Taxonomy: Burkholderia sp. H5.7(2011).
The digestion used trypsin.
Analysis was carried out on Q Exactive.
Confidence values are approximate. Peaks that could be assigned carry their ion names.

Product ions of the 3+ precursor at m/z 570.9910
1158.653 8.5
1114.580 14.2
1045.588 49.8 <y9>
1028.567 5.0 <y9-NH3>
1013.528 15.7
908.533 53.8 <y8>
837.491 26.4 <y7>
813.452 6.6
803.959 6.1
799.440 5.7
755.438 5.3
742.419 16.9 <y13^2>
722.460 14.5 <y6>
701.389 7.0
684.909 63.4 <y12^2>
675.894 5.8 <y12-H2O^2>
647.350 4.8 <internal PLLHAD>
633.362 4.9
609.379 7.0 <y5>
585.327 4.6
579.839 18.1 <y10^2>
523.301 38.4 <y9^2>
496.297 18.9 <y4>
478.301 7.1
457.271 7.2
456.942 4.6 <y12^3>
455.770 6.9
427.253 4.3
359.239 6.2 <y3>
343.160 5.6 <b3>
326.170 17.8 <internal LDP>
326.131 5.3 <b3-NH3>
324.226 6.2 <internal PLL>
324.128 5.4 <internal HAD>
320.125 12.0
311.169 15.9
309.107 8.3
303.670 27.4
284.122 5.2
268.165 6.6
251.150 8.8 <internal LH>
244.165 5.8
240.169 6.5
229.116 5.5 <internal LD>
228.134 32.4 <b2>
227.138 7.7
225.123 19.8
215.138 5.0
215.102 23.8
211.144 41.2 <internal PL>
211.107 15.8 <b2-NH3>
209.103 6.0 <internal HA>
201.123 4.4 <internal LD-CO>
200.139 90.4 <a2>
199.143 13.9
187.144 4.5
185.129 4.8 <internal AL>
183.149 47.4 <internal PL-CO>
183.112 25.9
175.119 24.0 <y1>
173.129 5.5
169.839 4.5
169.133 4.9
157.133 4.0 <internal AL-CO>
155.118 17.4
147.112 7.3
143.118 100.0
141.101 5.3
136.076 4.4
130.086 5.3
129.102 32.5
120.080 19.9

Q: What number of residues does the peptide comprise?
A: Number of residues: 15.

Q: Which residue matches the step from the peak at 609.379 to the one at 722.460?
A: The peaks are 113.081 apart, matching leucine or isoleucine (L/I) with residue mass 113.084.

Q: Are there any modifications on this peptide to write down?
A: No reportable modification.

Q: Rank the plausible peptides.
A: {"NLDPLLHADILHALR": "very strong, 99%"}